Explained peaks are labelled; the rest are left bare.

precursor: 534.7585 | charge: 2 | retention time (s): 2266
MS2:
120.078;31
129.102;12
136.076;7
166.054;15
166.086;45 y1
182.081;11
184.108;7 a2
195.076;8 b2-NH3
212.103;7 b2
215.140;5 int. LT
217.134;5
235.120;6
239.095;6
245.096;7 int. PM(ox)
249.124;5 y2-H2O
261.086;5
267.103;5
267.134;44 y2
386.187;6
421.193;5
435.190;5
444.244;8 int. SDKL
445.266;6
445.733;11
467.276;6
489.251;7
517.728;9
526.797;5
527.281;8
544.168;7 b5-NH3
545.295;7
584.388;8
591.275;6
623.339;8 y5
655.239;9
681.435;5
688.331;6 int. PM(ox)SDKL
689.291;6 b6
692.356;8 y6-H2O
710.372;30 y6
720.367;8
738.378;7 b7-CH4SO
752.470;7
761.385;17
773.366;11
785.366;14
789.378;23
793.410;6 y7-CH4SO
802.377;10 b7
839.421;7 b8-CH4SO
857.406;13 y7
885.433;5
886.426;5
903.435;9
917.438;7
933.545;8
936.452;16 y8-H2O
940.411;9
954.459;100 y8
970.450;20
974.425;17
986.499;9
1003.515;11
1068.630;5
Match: NPM(ox)SDKLTF
Match probability: 0.99
PTMs: oxidation on M3
Theoretical neutral mass: 1067.4957 Da
Backbone bonds with an ion: 7 of 8
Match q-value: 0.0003
Protein match: DIS3-like exonuclease 2 (DIS3L2, Q8IYB7)
Residues: 456-464
Organism: Homo sapiens
Order not fixed by the main ion series: D5-K6

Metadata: Biological source: Homo sapiens. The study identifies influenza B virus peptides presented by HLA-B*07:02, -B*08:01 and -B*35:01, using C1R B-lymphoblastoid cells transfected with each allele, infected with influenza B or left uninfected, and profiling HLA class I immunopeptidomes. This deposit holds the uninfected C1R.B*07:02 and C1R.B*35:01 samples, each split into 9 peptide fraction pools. The sample: strain: C1R.B*35:01; material: B-lymphoblastoid cells; genotype: transfected with HLA-B*35:01; treatment: uninfected; extract: HLA class I peptides immunopurified with W6/32 antibody; fraction: pool 1. No protease step here; the peptides were measured undigested. Recorded on Q Exactive.